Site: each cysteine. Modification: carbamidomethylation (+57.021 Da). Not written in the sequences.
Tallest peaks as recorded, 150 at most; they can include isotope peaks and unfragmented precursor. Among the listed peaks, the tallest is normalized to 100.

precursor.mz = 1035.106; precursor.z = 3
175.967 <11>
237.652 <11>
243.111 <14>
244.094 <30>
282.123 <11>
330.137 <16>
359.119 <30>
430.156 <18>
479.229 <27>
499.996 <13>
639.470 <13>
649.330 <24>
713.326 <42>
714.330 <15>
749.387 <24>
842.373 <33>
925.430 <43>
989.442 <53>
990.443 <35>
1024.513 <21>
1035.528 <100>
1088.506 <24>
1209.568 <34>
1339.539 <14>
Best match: NEDACSFTLYGDGASNQGQVFESFNM(ox)AK
Confidence: 90%
Explained intensity: 56%; Backbone bonds with an ion: 8 of 27; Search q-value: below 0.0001; Organism: Saccharomyces cerevisiae; Measured neutral mass: 3102.296 Da; Order not fixed by the main ion series: N1-E2, C5-Q19, S23-F24, N25-K28
Peak annotations:
ion	m/z
internal NQ	243.111
b2	244.094
b3	359.119
b4	430.156
y4	479.229
y6-CH4SO	649.330
y6	713.326
y6 iso1	714.330
y7	842.373
y8	989.442
y8 iso1	990.443
y9-CH4SO	1024.513
y9	1088.506

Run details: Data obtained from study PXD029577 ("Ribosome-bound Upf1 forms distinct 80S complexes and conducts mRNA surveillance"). In terms of species, the sample is from Saccharomyces cerevisiae. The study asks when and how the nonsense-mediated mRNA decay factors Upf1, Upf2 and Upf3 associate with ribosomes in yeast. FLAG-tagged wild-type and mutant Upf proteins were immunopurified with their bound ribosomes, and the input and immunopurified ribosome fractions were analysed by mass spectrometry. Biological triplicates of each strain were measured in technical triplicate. The sample: method: Orbitrap Fusion Lumos, C-terminal FLAG tag dataset. Enzymatic digestion was performed using trypsin.